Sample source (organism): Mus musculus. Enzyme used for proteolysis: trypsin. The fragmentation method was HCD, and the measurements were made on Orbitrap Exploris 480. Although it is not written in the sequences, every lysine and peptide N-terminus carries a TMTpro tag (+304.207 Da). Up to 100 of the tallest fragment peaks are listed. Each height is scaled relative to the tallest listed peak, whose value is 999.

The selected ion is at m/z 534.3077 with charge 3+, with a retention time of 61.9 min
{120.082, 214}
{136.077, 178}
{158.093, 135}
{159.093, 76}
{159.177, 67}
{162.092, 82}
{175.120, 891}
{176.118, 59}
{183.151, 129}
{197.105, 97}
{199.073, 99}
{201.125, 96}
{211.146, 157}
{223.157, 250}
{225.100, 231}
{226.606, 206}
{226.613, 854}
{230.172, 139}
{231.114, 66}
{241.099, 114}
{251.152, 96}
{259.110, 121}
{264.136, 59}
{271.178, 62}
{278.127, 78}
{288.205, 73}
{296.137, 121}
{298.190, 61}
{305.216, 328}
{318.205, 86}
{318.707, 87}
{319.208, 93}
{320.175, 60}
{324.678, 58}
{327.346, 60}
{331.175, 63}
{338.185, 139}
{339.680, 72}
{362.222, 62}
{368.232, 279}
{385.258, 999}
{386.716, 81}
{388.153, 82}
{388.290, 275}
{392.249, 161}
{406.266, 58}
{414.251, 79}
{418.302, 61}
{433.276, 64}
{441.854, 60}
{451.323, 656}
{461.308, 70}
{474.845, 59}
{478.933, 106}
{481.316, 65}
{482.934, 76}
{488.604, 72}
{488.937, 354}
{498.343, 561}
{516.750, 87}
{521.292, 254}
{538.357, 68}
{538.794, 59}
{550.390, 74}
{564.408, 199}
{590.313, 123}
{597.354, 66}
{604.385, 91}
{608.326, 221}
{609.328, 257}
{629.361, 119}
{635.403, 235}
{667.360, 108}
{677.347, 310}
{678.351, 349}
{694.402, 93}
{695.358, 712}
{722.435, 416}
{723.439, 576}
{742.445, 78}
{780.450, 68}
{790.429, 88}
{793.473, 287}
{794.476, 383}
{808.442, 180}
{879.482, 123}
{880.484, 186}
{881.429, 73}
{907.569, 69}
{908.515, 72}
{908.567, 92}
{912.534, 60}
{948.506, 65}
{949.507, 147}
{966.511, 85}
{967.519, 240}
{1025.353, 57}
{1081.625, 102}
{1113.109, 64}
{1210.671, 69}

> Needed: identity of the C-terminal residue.
Arginine [R].

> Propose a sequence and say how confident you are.
SESSLASHIPIR
Estimated probability: 99%

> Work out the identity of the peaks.
158.09: y(1)-NH3+, 175.12: y(1)+, 271.18: y(2)-NH3+, 278.13: ASH-H2O internal, 288.21: y(2)+, 296.14: ASH internal, 305.22: whole tag, 318.21: y(5)++, 320.18: SHI-H2O internal, 338.19: SHI internal, 368.23: y(3)-NH3+, 385.26: y(3)+, 392.25: b(1)+, 481.32: y(4)-NH3+, 498.34: y(4)+, 521.29: b(2)+, 590.31: b(3)-H2O+, 608.33: b(3)+, 635.40: y(5)+, 667.36: a(4)+, 677.35: b(4)-H2O+, 695.36: b(4)+, 722.44: y(6)+, 780.45: a(5)+, 790.43: b(5)-H2O+, 793.47: y(7)+, 808.44: b(5)+, 879.48: b(6)+, 948.51: b(7)-H2O+, 966.51: b(7)+

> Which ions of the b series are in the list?
b1, b2, b3, b4, b5, b6 and b7.

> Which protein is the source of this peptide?
480-kDa ankyrinG (Ank3, W6PPR4), residues 2942 to 2953.

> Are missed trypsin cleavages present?
Zero missed sites.

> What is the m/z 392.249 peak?
The signal at m/z 392.249 is annotated b(1)+: the first residue (S), charge 1+.